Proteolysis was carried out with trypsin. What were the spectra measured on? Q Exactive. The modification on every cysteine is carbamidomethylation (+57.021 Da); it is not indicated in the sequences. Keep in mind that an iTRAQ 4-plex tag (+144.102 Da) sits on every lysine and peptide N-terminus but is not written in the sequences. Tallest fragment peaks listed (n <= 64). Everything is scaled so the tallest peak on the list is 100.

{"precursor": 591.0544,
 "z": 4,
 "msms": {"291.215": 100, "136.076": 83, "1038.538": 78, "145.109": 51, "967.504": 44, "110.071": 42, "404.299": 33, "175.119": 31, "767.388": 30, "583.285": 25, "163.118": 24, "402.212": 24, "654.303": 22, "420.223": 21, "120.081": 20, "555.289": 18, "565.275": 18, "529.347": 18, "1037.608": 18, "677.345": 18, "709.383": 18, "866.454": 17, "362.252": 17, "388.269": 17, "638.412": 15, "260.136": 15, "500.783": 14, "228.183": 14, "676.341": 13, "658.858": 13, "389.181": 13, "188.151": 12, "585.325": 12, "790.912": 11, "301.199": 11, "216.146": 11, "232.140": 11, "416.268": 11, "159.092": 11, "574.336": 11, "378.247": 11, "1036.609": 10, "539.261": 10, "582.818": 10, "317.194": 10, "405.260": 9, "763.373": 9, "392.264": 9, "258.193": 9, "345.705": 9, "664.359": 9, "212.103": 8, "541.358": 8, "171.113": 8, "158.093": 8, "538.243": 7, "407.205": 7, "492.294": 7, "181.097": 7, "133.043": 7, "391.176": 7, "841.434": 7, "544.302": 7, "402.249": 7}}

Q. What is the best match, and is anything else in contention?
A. SSTYPTYTFHDREEVIK
Conf.: very strong, 99%
Other contenders: none

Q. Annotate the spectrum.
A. 291.22 = y1, 404.30 = y2, 585.33 = y8²⁺, 658.86 = y9²⁺, 709.38 = y10²⁺, 790.91 = y11²⁺, 841.43 = y12²⁺, 232.14 = b1, 420.22 = b3, 583.29 = b4, 402.21 = b3-H2O, 565.28 = b4-H2O, 763.37 = b6-H2O, 555.29 = a4, 110.07 = imm. H, 120.08 = imm. F, 136.08 = imm. Y, 145.11 = cleaved tag

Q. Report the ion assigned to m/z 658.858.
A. m/z 658.858 is due to y9²⁺, that is, the last 9 residues (FHDREEVIK), charge 2+.